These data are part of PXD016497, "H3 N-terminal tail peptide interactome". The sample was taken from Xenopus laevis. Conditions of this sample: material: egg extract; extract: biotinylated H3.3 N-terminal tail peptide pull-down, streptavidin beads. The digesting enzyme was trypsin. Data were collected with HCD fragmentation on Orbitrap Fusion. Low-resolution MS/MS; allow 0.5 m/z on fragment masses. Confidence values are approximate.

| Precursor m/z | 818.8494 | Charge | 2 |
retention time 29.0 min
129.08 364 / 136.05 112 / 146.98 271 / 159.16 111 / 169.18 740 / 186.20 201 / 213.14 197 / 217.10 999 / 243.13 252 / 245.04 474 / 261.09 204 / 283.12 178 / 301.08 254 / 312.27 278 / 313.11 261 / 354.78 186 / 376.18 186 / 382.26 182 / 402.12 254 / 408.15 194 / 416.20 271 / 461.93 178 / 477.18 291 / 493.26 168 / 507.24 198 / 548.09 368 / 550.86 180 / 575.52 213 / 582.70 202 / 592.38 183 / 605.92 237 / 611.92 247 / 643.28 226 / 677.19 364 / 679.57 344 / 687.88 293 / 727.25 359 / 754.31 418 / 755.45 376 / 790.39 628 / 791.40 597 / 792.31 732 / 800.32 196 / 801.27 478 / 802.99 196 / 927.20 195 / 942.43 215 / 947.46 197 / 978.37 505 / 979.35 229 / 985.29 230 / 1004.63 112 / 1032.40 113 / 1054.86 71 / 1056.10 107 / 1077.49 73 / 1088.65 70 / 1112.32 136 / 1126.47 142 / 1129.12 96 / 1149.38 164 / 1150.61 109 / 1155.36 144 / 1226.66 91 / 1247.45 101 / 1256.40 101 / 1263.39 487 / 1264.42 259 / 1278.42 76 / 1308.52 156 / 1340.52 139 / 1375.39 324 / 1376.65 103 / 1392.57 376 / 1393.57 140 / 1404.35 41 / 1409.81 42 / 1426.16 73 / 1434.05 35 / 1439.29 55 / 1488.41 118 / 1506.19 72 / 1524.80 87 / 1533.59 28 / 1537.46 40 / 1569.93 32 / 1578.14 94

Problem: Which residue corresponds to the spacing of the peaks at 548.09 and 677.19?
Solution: With a residue mass of 129.04, glutamate (E) matches the gap of 129.10.

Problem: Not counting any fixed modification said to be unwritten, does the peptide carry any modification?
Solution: The answer is no.

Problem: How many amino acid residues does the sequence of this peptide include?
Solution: 14 residues in total.

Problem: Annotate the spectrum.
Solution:
146.98 y1 +K
477.18 y4 +NSE
548.09 y5 +A
677.19 y6 +E
792.31 y7 +D
978.37 y8 +W
1149.38 y10 +GN
1263.39 y11 +N
1392.57 y12 +E
245.04 b2 +LM
129.08 y1-H2O
942.43 b8-H2O
1256.40 b11-H2O
217.10 a2
159.16 Imm-W
979.35 y8 isotope
1264.42 y11 isotope
1393.57 y12 isotope

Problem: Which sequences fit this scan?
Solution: LMENGNWDEANSEK (0.99)

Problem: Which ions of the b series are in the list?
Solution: b2.